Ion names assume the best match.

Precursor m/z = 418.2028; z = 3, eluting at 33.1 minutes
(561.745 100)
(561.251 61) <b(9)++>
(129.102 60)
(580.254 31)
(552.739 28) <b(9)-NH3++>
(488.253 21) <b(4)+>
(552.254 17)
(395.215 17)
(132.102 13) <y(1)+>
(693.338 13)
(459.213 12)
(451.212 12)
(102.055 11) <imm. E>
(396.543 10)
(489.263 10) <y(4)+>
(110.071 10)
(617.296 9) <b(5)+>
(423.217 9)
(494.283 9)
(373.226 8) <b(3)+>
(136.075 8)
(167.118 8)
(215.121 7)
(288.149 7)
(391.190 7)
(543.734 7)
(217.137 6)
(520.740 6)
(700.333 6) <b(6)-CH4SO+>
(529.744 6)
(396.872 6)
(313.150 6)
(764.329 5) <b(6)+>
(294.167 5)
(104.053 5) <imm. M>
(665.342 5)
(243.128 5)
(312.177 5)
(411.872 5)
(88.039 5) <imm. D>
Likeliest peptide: KMLDEM[+15.9949]KDNL (prob. 99%)
Modified residues: oxidation on M6
Chemical formula: C51H89N13O19S2
Precursor error: +2.1 ppm
Explained intensity: 31%
Cleavages seen: 5 of 9
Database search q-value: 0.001
Protein: COP9 signalosome complex subunit 1 (GPS1, Q13098)
Protein positions: 343-352
Species: Homo sapiens
Measured neutral mass: 1251.587 Da
Order not fixed by the main ion series: K1-L3, K7-N9

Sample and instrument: Taxon: Homo sapiens. Experimental condition: run type: fraction series; strain: SK-N-MC expressing HLA-A*02:01; material: cells; health: Ewing sarcoma; treatment: interferon gamma; dose: 100 IU/mL; time: 24 h; extract: HLA class I peptides (bb7.2 immunoprecipitation); fraction: 8. The workflow contained no protease digestion step. MS/MS on Orbitrap Fusion, fragmentation by HCD.